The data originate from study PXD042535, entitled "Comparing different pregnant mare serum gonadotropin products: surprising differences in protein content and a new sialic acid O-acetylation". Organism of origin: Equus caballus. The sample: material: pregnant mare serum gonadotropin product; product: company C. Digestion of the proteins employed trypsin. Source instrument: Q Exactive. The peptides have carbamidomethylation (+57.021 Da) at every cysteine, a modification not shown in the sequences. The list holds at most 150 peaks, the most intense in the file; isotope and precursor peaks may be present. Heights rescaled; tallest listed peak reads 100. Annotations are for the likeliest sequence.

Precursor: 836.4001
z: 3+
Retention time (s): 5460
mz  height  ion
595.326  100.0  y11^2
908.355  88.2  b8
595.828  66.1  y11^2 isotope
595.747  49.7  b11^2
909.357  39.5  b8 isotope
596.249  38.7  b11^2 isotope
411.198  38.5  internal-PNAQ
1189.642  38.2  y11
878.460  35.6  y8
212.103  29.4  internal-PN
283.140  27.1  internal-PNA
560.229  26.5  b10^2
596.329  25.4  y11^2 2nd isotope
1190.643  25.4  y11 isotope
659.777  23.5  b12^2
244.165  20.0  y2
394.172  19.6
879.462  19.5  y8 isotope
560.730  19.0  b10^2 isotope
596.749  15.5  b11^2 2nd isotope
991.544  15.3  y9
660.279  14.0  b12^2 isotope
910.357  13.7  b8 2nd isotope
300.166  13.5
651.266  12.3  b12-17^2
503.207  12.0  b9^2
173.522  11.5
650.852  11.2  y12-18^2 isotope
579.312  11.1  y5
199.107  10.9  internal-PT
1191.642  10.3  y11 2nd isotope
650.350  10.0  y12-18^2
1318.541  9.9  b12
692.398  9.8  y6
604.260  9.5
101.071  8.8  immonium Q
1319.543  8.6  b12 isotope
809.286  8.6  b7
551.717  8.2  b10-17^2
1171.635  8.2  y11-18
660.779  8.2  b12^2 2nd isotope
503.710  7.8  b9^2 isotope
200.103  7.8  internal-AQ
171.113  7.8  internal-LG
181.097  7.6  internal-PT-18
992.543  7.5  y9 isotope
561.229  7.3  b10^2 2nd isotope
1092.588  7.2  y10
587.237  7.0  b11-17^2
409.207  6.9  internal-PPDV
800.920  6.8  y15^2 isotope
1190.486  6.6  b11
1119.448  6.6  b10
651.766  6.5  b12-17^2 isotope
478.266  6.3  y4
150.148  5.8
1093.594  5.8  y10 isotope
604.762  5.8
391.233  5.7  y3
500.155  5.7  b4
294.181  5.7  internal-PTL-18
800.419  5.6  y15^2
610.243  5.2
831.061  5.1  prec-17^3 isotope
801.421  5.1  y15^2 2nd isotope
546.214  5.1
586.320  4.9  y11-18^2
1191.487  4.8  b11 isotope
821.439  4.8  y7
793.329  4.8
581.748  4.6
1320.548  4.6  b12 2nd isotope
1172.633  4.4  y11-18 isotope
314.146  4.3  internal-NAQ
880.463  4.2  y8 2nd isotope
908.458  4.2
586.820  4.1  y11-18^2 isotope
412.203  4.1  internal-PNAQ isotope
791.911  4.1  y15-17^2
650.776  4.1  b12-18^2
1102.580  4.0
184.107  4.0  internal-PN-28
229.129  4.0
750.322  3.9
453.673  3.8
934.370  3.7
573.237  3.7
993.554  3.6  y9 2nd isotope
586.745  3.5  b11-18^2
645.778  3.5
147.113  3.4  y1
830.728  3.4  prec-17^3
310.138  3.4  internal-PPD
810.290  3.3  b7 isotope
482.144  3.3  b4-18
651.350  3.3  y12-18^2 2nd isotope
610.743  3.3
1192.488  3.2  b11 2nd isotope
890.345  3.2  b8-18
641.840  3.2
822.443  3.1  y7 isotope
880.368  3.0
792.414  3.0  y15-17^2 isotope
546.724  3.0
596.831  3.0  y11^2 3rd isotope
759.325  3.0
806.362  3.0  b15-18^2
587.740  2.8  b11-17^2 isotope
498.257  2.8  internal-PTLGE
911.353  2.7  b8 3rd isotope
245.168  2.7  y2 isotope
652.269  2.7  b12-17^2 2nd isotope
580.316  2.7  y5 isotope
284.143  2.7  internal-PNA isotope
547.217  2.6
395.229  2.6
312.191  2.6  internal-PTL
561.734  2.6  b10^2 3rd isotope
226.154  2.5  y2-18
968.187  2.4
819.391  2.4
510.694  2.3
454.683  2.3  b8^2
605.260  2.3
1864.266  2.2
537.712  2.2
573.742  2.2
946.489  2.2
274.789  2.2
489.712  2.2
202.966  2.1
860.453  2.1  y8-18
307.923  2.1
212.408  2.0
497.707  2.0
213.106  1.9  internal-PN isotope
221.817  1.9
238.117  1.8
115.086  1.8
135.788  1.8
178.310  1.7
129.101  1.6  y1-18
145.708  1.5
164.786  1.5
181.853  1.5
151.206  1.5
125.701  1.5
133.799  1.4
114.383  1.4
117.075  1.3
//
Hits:
* DCSHPPDVPNAQPTLGELTSFPK (prob. 99%)
Calculated monoisotopic mass: 2506.1798 Da
Bond coverage: 17 of 22